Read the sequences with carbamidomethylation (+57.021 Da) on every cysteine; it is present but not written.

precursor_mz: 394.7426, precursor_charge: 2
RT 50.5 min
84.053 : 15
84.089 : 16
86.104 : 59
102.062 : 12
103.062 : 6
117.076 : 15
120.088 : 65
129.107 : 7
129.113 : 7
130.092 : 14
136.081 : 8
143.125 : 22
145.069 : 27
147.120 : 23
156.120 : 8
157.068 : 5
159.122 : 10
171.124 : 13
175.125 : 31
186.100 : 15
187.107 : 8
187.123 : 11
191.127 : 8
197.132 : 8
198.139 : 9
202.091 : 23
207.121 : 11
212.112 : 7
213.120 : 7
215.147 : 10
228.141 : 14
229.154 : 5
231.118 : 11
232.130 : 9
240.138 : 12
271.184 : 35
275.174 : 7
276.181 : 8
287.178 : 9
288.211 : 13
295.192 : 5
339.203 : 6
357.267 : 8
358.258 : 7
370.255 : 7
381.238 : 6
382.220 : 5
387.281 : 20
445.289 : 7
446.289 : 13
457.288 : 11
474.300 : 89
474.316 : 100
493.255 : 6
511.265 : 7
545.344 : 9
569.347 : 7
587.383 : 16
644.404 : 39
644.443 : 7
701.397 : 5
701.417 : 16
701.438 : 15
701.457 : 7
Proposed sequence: SGGISVLR - secure
Monoisotopic mass: 787.4552 Da | Bonds covered: 7 of 7 | Neutral mass: 787.471 Da
Assigned peaks: 129.113 -> imm R, 175.125 -> y1, 202.091 -> b3, 228.141 -> GGI internal, 271.184 -> y2-NH3, 288.211 -> y2, 370.255 -> y3-NH3, 387.281 -> y3, 457.288 -> y4-NH3, 474.300 -> y4, 587.383 -> y5, 644.404 -> y6, 701.438 -> y7

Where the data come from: Experimental condition: organism: Helicobacter pylori. Protease: trypsin.